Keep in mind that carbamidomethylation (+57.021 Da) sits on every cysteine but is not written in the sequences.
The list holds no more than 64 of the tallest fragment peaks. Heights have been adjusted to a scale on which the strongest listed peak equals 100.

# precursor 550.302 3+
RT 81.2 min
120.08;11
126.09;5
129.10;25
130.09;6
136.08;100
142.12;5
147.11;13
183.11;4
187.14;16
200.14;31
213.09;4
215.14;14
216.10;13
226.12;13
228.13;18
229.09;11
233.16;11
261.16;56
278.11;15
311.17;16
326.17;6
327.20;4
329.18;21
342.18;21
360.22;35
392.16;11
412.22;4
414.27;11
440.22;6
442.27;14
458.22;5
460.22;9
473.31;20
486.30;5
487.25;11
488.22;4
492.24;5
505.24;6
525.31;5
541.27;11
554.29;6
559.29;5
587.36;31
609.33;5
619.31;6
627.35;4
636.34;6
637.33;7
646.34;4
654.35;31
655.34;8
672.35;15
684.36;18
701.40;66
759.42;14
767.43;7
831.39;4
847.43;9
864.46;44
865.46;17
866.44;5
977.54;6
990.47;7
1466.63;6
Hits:
- LTNIETLYNNLVNK | 99%
PTMs: none
Molecular formula: C73H121N19O24
Matched intensity: 78%
Protein match: Merozoite surface protein 1 (MSP1, Q8I0U8)
Taxon: Plasmodium falciparum
Observed mass: 1647.884 Da
Peak assignments:
147.11	y1
261.16	y2
360.22	y3
473.31	y4
587.36	y5
701.40	y6
864.46	y7
977.54	y8
215.14	b2
329.18	b3
442.27	b4
672.35	b6
129.10	y1-H2O
130.09	y1-NH3
684.36	y6-NH3
847.43	y7-NH3
311.17	b3-H2O
554.29	b5-NH3
654.35	b6-H2O
655.34	b6-NH3
767.43	b7-H2O
187.14	a2
414.27	a4
200.14	internal NI-CO
216.10	internal TN
228.13	internal NI
229.09	internal NN
278.11	internal YN
327.20	internal NLV
342.18	internal NNL
392.16	internal YNN
458.22	internal TNIE
492.24	internal TLYN
505.24	internal LYNN
136.08	imm. Y

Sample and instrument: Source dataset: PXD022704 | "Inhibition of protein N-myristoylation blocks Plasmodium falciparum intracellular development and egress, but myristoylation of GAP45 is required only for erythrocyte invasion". The sample was taken from Plasmodium falciparum 3D7. Digestion was done with trypsin. The instrument was Q Exactive.